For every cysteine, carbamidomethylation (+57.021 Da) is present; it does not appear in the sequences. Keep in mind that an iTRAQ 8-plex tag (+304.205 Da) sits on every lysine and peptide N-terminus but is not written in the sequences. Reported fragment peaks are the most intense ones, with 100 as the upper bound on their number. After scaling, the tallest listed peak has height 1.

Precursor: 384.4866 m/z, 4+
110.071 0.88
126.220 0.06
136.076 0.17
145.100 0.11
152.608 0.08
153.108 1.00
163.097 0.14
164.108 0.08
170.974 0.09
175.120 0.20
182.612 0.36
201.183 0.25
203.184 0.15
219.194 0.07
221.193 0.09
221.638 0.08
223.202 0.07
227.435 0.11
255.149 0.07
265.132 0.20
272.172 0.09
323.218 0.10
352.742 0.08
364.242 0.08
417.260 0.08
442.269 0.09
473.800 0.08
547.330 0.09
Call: HFIEKPR [near certain]
PTMs: only the fixed ones
Chemical formula: C57[13C]14H115N19[15N]2O16
Precursor error: -4.4 ppm
Share of listed intensity explained: 35%
Cleavages seen: 6 of 6
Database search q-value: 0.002
Species: Capra hircus
What each peak is:
- y1, 175.120
- y2, 272.172
- y3^2, 352.742
- y4^2, 417.260
- y5^2, 473.800
- y6^2, 547.330
- b1, 442.269
- b1^2, 221.638
- y2-17, 255.149
- imm H, 110.071

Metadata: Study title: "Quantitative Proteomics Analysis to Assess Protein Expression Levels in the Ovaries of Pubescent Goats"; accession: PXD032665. Taxon: Capra hircus. Protein cleavage by trypsin. MS instrument: Q Exactive HF.